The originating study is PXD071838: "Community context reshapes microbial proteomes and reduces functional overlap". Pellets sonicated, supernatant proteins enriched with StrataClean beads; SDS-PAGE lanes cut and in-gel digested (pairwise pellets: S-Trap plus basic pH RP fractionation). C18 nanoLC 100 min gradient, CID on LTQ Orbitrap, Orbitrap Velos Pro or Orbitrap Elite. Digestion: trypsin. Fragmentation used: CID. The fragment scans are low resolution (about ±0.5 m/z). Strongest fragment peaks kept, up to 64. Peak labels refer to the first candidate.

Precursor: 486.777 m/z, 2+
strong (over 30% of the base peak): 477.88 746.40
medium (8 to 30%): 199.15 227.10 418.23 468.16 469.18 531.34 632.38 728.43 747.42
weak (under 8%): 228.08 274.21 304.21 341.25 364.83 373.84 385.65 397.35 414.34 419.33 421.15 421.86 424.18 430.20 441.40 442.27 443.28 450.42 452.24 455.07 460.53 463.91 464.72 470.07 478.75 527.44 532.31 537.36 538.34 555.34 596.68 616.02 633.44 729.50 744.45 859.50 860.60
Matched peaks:
- y2, 304.21
- y3, 418.23
- y4, 531.34
- y5, 632.38
- y6, 746.40
- y6 2+, 373.84
- y7, 859.50
- y7 2+, 430.20
- b2, 227.10
- b3, 341.25
- b4, 442.27
- b5, 555.34
- y6-H2O, 728.43
- y6-H2O 2+, 364.83
- b5-H2O, 537.36
- a2, 199.15
- p-H2O 2+, 477.88
- y3 13C, 419.33
- b4 13C, 443.28
- y4 13C, 532.31
- y5 13C, 633.44
- y6-H2O 13C, 729.50
- y6 13C, 747.42
- y7 13C, 860.60
Suggested sequence: ILNTINER
Assignment confidence: very high, 99%
Formula: C41H73N13O14; Calculated monoisotopic mass: 971.5400 Da; Matched intensity: 86%; Protein: Chromosome partition protein Smc (smc, A0A1M5TAB2); Protein positions: 388-395; Organism: Butyrivibrio fibrisolvens; Neutral mass: 971.539 Da